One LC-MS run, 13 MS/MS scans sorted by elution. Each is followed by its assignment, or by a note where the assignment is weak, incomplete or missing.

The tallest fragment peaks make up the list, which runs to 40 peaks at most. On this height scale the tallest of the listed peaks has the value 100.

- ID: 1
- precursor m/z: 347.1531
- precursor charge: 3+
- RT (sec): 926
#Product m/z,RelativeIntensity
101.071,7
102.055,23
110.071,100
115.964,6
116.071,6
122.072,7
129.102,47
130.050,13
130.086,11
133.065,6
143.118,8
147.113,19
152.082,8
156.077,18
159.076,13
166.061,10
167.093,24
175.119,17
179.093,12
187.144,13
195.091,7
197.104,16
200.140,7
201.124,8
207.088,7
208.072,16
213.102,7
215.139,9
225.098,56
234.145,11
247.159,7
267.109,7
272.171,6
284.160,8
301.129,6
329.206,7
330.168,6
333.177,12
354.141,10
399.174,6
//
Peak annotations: nothing assigned
Top hit: unassigned

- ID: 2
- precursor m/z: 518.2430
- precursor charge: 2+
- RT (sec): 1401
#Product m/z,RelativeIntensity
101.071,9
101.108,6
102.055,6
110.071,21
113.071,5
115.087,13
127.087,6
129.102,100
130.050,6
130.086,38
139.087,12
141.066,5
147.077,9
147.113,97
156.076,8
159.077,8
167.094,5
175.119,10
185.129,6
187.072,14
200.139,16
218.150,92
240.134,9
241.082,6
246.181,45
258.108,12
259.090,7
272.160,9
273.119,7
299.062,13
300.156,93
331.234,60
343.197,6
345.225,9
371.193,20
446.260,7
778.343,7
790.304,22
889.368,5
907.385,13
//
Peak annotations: 147.11 [y(1) +K] | 246.18 [y(2) +V] | 778.34 [y(6)] | 907.39 [y(7) +E] | 790.30 [b(6)] | 889.37 [b(7) +V] | 129.10 [y(1)-H2O] | 130.09 [y(1)-NH3] | 343.20 [y(3)-H2O] | 240.13 [b(2)-H2O] | 101.11 [a(1)] | 101.07 [imm. Q] | 102.06 [imm. E]
Top hit: KEQEC[Carbamidomethyl]DVK, 0.98

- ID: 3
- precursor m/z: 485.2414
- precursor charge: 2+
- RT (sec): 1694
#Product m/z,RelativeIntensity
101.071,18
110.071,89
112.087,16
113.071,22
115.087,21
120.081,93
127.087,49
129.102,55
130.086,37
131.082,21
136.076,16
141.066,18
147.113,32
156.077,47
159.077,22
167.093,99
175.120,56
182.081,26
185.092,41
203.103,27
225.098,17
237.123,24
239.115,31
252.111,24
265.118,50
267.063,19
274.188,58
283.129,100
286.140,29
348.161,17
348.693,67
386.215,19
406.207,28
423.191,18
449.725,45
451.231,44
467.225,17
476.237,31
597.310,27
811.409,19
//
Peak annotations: 175.12 [y(1) +R] | 274.19 [y(2) +V] | 597.31 [y(4) +H[Carbamidomethyl]E] | 348.69 [y(5)++ +V] | 811.41 [y(6) +D] | 406.21 [y(6)++] | 449.73 [y(7)++ +S] | 159.08 [b(2) +AS] | 141.07 [b(2)-H2O] | 131.08 [a(2)] | 476.24 [prec-H2O++] | 110.07 [imm. H] | 112.09 [imm. R-NH3]
Top hit: ASDVH[Carbamidomethyl]EVR, 0.60; alternatively ASDVHE[Carbamidomethyl]VR, 0.15
Too few site-determining ions to place the modification firmly.

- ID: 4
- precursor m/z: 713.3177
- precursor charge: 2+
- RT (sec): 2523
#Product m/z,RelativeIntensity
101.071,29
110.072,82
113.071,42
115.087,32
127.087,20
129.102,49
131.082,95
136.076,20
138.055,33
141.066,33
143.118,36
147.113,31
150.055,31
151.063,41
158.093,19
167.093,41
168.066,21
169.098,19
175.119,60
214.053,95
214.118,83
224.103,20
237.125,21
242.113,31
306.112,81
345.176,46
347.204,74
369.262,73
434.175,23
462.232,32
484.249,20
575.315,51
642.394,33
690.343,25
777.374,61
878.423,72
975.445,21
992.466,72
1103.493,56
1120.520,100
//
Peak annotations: 175.12 [y(1) +R] | 347.20 [y(3) +TA] | 462.23 [y(4) +D] | 575.32 [y(5) +L] | 690.34 [y(6) +D] | 777.37 [y(7) +S] | 878.42 [y(8) +T] | 992.47 [y(9) +N] | 1120.52 [y(10) +Q] | 306.11 [b(2) +[Carbamidomethyl]-TM[Oxidation]] | 434.18 [b(3) +Q] | 158.09 [y(1)-NH3] | 975.45 [y(9)-NH3] | 1103.49 [y(10)-NH3] | 242.11 [b(2)-CH4SO] | 131.08 [a(1)] | 101.07 [imm. Q]
Top hit: [Carbamidomethyl]-TM[Oxidation]QNTSDLDTAR, 0.85

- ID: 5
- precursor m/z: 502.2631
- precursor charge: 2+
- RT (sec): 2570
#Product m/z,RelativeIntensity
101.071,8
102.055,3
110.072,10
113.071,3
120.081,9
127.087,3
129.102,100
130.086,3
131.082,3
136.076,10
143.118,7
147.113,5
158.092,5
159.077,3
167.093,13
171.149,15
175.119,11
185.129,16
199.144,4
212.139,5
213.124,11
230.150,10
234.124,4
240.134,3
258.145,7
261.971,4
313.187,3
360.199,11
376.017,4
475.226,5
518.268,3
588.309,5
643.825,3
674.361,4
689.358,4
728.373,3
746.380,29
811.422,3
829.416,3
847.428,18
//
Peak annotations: 175.12 [y(1) +R] | 360.20 [y(3) +AN] | 475.23 [y(4) +D] | 588.31 [y(5) +L] | 689.36 [y(6) +T] | 746.38 [y(7) +G] | 847.43 [y(8) +T] | 258.15 [b(2) +[Carbamidomethyl]-VT] | 158.09 [y(1)-NH3] | 728.37 [y(7)-H2O] | 240.13 [b(2)-H2O] | 129.10 [a(1)] | 230.15 [a(2)] | 131.08 [internal TG-CO] | 159.08 [internal TG]
Top hit: [Carbamidomethyl]-VTGTLDANR, 0.85

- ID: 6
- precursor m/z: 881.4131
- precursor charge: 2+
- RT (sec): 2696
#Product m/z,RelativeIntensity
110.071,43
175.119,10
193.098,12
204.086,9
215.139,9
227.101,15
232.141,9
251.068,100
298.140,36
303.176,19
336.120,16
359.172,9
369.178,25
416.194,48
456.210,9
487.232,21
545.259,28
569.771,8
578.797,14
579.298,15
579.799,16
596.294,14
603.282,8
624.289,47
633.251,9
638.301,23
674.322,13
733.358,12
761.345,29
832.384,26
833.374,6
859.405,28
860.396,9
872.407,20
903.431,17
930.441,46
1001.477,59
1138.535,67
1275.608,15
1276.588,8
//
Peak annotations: 175.12 [y(1) +R] | 232.14 [y(2) +G] | 303.18 [y(3) +A] | 603.28 [y(6) +GNE] | 674.32 [y(7) +A] | 859.41 [y(9) +GQ] | 930.44 [y(10) +A] | 1001.48 [y(11) +A] | 1138.54 [y(12) +H] | 569.77 [y(12)++] | 638.30 [y(13)++ +H] | 359.17 [b(3) +[Delta:H(2)C(2)]-FGQ] | 416.19 [b(4) +G] | 487.23 [b(5) +A] | 624.29 [b(6) +H] | 761.35 [b(7) +H] | 832.38 [b(8) +A] | 903.43 [b(9) +A] | 596.29 [a(6)] | 733.36 [a(7)] | 872.41 [prec-H2O++] | 110.07 [imm. H]
Top hit: [Delta:H(2)C(2)]-FGQGAHHAAGQAGNEAGR, 0.90

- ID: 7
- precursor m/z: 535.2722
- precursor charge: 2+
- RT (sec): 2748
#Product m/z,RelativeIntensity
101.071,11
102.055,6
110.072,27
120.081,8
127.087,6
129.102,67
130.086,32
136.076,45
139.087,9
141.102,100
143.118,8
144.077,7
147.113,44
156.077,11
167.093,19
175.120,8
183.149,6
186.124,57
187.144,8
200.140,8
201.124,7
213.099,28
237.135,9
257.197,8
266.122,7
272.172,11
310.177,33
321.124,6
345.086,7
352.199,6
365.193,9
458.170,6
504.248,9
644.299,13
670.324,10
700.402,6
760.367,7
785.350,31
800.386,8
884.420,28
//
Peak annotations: 147.11 [y(1) +K] | 310.18 [y(2) +Y] | 670.32 [y(5) +C[Carbamidomethyl]SI] | 785.35 [y(6) +D] | 884.42 [y(7) +V] | 186.12 [b(1) +[Carbamidomethyl]-K] | 760.37 [b(6)] | 129.10 [y(1)-H2O] | 130.09 [y(1)-NH3] | 257.20 [a(2)] | 201.12 [internal SI] | 136.08 [imm. Y]
Top hit: [Carbamidomethyl]-KVDC[Carbamidomethyl]SIYK, 0.85; alternatively K[Carbamidomethyl]VDC[Carbamidomethyl]SIYK, 0.05
Too few site-determining ions to place the modification firmly.

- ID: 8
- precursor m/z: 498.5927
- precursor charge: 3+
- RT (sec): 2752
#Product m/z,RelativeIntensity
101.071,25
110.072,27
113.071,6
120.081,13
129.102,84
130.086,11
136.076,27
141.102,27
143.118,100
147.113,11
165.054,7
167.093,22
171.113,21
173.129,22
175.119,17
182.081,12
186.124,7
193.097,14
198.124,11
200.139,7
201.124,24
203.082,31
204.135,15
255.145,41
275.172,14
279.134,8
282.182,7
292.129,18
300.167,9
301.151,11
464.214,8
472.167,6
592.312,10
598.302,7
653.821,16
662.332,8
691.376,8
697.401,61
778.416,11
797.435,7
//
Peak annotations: 147.11 [y(1) +K] | 204.14 [y(2) +G] | 275.17 [y(3) +A] | 797.44 [y(8)] | 598.30 [y(11)++ +GFH[Carbamidomethyl]] | 662.33 [y(12)++ +Q] | 171.11 [b(2) +AV] | 129.10 [y(1)-H2O] | 130.09 [y(1)-NH3] | 186.12 [y(2)-H2O] | 653.82 [y(12)-NH3++] | 143.12 [a(2)] | 101.07 [imm. Q] | 110.07 [imm. H] | 120.08 [imm. F]
Top hit: AVQGFH[Carbamidomethyl]TGVHQAGK, 0.35

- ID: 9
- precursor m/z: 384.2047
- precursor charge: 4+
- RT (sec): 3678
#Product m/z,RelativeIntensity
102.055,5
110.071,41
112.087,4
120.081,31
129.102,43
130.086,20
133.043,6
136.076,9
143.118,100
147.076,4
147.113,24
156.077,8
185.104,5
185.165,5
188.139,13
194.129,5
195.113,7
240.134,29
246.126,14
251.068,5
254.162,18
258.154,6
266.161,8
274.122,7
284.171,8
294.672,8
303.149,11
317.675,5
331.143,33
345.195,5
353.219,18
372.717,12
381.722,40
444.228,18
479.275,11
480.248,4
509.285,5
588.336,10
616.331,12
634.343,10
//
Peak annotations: 147.11 [y(1) +K] | 284.17 [y(2) +H] | 509.29 [y(4) +PQ] | 381.72 [y(6)++ +PR] | 331.14 [b(2) +[Carbamidomethyl]-IC[Carbamidomethyl]] | 444.23 [b(3) +L] | 129.10 [y(1)-H2O] | 130.09 [y(1)-NH3] | 266.16 [y(2)-H2O] | 143.12 [a(1)] | 303.15 [a(2)] | 246.13 [internal C[Carbamidomethyl]L-CO] | 254.16 [internal PR] | 274.12 [internal C[Carbamidomethyl]L] | 479.28 [internal PRPQ] | 616.33 [internal PRPQH] | 110.07 [imm. H] | 112.09 [imm. R-NH3] | 133.04 [imm. C(cam)]
Top hit: [Carbamidomethyl]-IC[Carbamidomethyl]LVNDPRPQHK, 0.75

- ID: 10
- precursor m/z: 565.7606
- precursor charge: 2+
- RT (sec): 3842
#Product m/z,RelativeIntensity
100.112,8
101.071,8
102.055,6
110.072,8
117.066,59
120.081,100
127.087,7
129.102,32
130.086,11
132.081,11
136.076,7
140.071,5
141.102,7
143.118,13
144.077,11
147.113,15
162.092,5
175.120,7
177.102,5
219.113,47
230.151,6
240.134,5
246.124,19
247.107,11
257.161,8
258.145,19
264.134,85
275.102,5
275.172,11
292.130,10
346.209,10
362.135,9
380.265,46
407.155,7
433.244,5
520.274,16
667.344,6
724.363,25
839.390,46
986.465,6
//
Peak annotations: 147.11 [y(1) +K] | 275.17 [y(2) +Q] | 346.21 [y(3) +A] | 433.24 [y(4) +S] | 520.27 [y(5) +S] | 667.34 [y(6) +F] | 724.36 [y(7) +G] | 839.39 [y(8) +D] | 986.47 [y(9) +F] | 292.13 [b(2) +[Carbamidomethyl]-SF] | 407.16 [b(3) +D] | 129.10 [y(1)-H2O] | 130.09 [y(1)-NH3] | 257.16 [y(2)-H2O] | 258.15 [y(2)-NH3] | 117.07 [a(1)] | 264.13 [a(2)] | 101.07 [imm. Q] | 120.08 [imm. F]
Top hit: [Carbamidomethyl]-SFDGFSSAQK, 0.85

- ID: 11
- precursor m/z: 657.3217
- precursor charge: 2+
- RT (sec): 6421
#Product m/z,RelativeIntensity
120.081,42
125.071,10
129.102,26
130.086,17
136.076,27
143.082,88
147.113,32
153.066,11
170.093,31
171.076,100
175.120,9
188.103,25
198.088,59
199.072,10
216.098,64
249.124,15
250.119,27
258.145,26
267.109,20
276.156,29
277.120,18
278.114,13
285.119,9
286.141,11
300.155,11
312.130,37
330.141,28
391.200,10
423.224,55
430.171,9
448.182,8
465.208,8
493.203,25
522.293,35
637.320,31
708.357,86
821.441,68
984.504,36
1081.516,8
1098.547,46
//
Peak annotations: 147.11 [y(1) +K] | 276.16 [y(2) +E] | 423.22 [y(3) +F] | 522.29 [y(4) +V] | 637.32 [y(5) +D] | 708.36 [y(6) +A] | 821.44 [y(7) +L] | 984.50 [y(8) +Y] | 1098.55 [y(9) +N] | 216.10 [b(2) +[Carbamidomethyl]-GT] | 330.14 [b(3) +N] | 493.20 [b(4) +Y] | 129.10 [y(1)-H2O] | 130.09 [y(1)-NH3] | 258.15 [y(2)-H2O] | 1081.52 [y(9)-NH3] | 198.09 [b(2)-H2O] | 312.13 [b(3)-H2O] | 188.10 [a(2)] | 465.21 [a(4)] | 249.12 [internal FE-CO] | 250.12 [internal NY-CO] | 277.12 [internal FE] | 278.11 [internal NY] | 286.14 [internal ADV] | 300.16 [internal LAD] | 391.20 [internal NYL] | 120.08 [imm. F] | 136.08 [imm. Y]
Top hit: [Carbamidomethyl]-GTNYLADVFEK, 0.70

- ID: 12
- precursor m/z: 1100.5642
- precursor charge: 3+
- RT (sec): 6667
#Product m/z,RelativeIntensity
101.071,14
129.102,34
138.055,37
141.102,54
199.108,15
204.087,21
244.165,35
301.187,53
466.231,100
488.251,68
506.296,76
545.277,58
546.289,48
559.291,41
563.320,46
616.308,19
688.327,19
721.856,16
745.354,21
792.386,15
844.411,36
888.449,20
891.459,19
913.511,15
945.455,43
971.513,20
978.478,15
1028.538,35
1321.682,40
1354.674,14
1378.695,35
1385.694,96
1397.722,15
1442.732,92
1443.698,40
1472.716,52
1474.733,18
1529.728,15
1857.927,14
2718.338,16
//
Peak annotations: 244.17 [y(2) +PK] | 488.25 [y(4) +PM[Oxidation]] | 559.29 [y(5) +A] | 688.33 [y(6) +E] | 888.45 [y(8) +TV] | 1385.69 [y(13)] | 1472.72 [y(14) +S] | 563.32 [b(4)] | 913.51 [b(8)] | 1028.54 [b(9) +D] | 1354.67 [b(12) +PTQ] | 129.10 [y(1)-H2O] | 546.29 [b(4)-NH3] | 1397.72 [b(27)-H2O++] | 466.23 [internal PPGVD] | 101.07 [imm. Q]
Top hit: [Carbamidomethyl]-KYTLPPGVDPTQVSSSLSPEGTLTVEAPM[Oxidation]PK, 0.35

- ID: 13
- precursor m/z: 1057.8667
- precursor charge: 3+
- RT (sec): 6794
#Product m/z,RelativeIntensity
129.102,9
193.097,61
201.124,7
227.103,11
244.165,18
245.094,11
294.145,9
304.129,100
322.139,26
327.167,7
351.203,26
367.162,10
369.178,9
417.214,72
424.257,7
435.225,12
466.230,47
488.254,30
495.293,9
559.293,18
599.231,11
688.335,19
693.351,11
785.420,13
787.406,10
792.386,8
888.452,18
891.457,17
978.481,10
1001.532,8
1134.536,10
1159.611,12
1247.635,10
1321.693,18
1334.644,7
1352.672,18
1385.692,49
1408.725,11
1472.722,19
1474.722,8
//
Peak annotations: 244.17 [y(2) +PK] | 488.25 [y(4) +PM[Oxidation]] | 559.29 [y(5) +A] | 688.34 [y(6) +E] | 787.41 [y(7) +V] | 888.45 [y(8) +T] | 1001.53 [y(9) +L] | 1159.61 [y(11) +GT] | 1385.69 [y(13) +PE] | 693.35 [y(13)++] | 1472.72 [y(14) +S] | 322.14 [b(2) +[Carbamidomethyl]-YT] | 435.23 [b(3) +L] | 785.42 [b(7)] | 129.10 [y(1)-H2O] | 424.26 [y(4)-CH4SO] | 495.29 [y(5)-CH4SO] | 1321.69 [y(13)-CH4SO] | 1408.73 [y(14)-CH4SO] | 304.13 [b(2)-H2O] | 417.21 [b(3)-H2O] | 193.10 [a(1)] | 294.15 [a(2)] | 201.12 [internal SL] | 227.10 [internal PE] | 245.09 [internal PM[Oxidation]] | 327.17 [internal PTQ] | 351.20 [internal PPGV] | 369.18 [internal PGVD] | 466.23 [internal PPGVD]
Top hit: [Carbamidomethyl]-YTLPPGVDPTQVSSSLSPEGTLTVEAPM[Oxidation]PK, 0.40

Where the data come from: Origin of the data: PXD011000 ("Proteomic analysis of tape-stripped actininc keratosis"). The sample derives from Homo sapiens. The study evaluates tape stripping of the stratum corneum as a non-invasive way to profile the skin proteome in actinic keratosis. Tape strips from lesional and normal skin of five patients were analysed by label-free LC-MS/MS, each in two technical replicate injections. Conditions of this sample: material: skin stratum corneum (tape strip); clinical group: actinic keratosis lesion. Digestion: trypsin. Data were collected with HCD fragmentation on Q Exactive.